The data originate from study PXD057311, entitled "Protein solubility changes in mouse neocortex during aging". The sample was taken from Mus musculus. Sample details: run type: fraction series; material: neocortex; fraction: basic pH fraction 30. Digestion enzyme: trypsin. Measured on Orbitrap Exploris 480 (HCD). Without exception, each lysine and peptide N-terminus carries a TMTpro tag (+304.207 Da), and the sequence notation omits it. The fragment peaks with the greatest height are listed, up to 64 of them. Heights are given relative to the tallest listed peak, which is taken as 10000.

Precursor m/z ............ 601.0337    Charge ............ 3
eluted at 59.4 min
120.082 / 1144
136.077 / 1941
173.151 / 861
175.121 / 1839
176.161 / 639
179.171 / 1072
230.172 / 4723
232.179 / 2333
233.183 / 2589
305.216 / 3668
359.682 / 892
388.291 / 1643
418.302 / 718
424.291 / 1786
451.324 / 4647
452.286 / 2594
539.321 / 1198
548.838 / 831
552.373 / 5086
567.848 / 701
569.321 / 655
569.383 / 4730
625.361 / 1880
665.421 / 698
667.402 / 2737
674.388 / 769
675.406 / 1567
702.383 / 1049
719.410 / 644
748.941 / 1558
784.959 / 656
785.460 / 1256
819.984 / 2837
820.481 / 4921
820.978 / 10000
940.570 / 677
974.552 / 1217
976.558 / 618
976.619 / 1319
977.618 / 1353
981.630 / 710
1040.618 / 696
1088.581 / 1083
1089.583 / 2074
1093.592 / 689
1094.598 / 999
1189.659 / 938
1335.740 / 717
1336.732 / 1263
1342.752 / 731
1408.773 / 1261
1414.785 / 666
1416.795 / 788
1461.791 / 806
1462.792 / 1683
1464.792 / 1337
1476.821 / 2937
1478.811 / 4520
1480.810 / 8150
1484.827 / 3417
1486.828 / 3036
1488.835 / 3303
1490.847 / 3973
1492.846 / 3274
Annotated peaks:
Imm-F 120.08
Imm-Y 136.08
whole tag 305.22
a1 424.29
y1 451.32
b1 452.29
b2 539.32
y2 552.37
b4++ 567.85
b5++ 625.36
y3 667.40
a3 674.39
y6++ 675.41
b3 702.38
Peptide call: FSYKDTK
Probability correct: 0.99
Molecular formula: C65[13C]21H136N12[15N]6O22
Calculated monoisotopic mass: 1800.0603 Da
Precursor error: +10.5 ppm
Intensity explained: 23%
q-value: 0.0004
Order taken from the database: none